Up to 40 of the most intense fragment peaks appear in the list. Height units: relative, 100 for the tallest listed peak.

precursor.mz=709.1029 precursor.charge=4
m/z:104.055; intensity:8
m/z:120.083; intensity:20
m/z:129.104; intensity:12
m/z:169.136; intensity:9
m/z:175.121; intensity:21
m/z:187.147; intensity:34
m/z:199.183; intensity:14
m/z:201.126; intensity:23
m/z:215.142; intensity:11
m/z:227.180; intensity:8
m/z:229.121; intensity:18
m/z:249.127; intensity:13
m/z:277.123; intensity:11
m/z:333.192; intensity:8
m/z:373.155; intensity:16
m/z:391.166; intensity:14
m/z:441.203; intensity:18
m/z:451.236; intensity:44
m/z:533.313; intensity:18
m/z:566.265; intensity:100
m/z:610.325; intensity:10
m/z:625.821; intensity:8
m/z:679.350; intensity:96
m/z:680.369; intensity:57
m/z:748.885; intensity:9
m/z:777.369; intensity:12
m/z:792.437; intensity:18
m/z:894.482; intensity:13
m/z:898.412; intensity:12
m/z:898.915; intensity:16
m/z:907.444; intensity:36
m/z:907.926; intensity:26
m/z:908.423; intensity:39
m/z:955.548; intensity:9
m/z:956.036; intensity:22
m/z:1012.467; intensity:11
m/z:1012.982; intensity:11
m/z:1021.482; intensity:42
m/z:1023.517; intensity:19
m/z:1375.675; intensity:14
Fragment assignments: 175.121 y(1) +R, 451.236 y(3) +FE, 566.265 y(4) +D, 679.350 y(5) +L, 792.437 y(6) +I, 277.123 b(2) +EF, 391.166 b(3) +N, 1021.482 b(17)++, 373.155 b(3)-H2O, 898.412 b(15)-H2O++, 898.915 b(15)-NH3++, 249.127 a(2), 199.183 IL-CO internal, 201.126 DL-CO internal, 227.180 IL internal, 229.121 DL internal, 120.083 imm. F
Best match: EFNFEPKPHWDLGTDLDILDFER
Chance of being right: 0.90
Modifications: none
Monoisotopic mass: 2832.3395 Da
Precursor mass error: +15.2 ppm
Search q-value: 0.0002
Protein: Serine--tRNA ligase (serS, A0A1D2L135)
Residues: 132-154
Protein's organism: Brochothrix thermosphacta
Measured neutral mass: 2832.382 Da
Order taken from the database: E1-F2, F4-D17, F21-E22

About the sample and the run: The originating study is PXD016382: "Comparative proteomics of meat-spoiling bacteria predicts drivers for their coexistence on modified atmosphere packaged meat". Conditions of this sample: material: bacterial cells; medium: meat simulation medium; time: exponential growth phase. The proteins were cleaved with trypsin. Fragmentation was carried out by HCD, with Q Exactive HF-X as the instrument.